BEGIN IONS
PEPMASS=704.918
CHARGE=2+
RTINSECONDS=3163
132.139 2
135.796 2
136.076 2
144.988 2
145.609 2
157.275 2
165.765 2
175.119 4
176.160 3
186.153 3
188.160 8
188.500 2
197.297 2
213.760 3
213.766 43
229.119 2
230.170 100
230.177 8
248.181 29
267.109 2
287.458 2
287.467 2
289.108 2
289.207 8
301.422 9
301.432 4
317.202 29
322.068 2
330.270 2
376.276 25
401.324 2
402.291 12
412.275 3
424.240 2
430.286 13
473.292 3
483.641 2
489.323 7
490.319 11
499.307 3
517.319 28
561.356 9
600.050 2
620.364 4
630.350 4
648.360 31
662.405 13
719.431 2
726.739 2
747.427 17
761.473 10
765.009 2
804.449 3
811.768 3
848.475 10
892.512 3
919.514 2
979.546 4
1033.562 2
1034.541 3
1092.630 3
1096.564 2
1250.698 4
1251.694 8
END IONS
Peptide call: (tmt)-SLSMVTANK(tmt)
Confidence in the match: very high
Elemental formula: C55[13C]8H111N13[15N]2O18S
Monoisotopic mass: 1407.8161 Da
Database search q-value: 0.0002
Source protein: Protein HID1 (Hid1, Q8R1F6)
Species: Mus musculus
Residues the ladder does not order: none
What each peak is: 230.17 tag ion; 289.21 a(1); 317.20 b(1); 376.28 y(1); 402.29 a(2); 412.28 b(2)-H2O; 430.29 b(2); 473.29 y(2)-NH3; 489.32 a(3); 490.32 y(2); 499.31 b(3)-H2O; 517.32 b(3); 561.36 y(3); 620.36 a(4); 630.35 b(4)-H2O; 648.36 b(4); 662.41 y(4); 719.43 a(5); 747.43 b(5); 761.47 y(5); 848.48 b(6); 892.51 y(6); 919.51 b(7); 979.55 y(7); 1033.56 b(8); 1092.63 y(8)

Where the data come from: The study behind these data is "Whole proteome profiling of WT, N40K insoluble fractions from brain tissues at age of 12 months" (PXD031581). The material is from Mus musculus. Sample conditions: run type: fraction series; material: hippocampus; time: 12 months of age; extract: RIPA-insoluble fraction (8 M urea, 2% SDS); tmt mix: wild type and N40K transgenic; fraction: 25. The proteins underwent trypsin digestion. Setup: Q Exactive HF, HCD.